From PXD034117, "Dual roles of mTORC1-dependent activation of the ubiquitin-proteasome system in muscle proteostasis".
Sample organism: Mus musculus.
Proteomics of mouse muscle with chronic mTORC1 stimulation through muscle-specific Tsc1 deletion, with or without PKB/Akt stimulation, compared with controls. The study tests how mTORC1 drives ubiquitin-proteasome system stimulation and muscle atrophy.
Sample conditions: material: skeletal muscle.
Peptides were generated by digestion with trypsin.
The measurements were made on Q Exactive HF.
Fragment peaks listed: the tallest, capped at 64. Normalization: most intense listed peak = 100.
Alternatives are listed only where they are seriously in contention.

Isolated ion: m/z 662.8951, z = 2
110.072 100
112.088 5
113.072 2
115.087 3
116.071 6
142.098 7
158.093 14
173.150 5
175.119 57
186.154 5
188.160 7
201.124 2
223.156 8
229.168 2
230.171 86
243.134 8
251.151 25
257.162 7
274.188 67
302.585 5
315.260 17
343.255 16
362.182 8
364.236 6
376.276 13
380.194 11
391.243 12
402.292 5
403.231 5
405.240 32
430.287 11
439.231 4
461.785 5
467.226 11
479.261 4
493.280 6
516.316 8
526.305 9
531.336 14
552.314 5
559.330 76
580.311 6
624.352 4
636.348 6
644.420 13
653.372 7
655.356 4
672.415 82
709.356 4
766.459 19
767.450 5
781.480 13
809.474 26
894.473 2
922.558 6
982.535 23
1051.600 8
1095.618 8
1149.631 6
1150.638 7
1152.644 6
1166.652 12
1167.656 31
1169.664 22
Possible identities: {"(+229.16)-LSELHLEVR": 0.99}
Modifications: a TMT 6/10/11-plex tag on the N-terminus; Elemental formula: C56[13C]4H102N15[15N]O17; Theoretical neutral mass: 1323.7713 Da; Backbone bonds with an ion: 8 of 8; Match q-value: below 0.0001; Source protein: Protein kinase C and casein kinase II substrate protein 3 (Pacsin3, Q99JB8); Location: 91-99; Protein's organism: Mus musculus; Precursor neutral mass: 1323.776 Da; Residues whose order the peaks leave open: none
Matched peaks: 110.072 [imm H], 112.088 [imm R-17], 158.093 [y1-17], 175.119 [y1], 223.156 [internal LH-28], 230.171 [whole tag], 243.134 [internal EL], 251.151 [internal LH], 257.162 [y2-17], 274.188 [y2], 315.260 [a1], 343.255 [b1], 362.182 [internal ELH-18], 364.236 [internal LHL], 380.194 [internal ELH], 402.292 [a2], 403.231 [y3], 405.240 [b5(2+)], 430.287 [b2], 461.785 [b6(2+)], 467.226 [internal SELH], 479.261 [internal HLEV], 493.280 [internal ELHL], 516.316 [y4], 526.305 [b7(2+)], 531.336 [a3], 559.330 [b3], 636.348 [y5-17], 644.420 [a4], 653.372 [y5], 672.415 [b4], 766.459 [y6], 781.480 [a5], 809.474 [b5], 922.558 [b6], 982.535 [y8], 1051.600 [b7]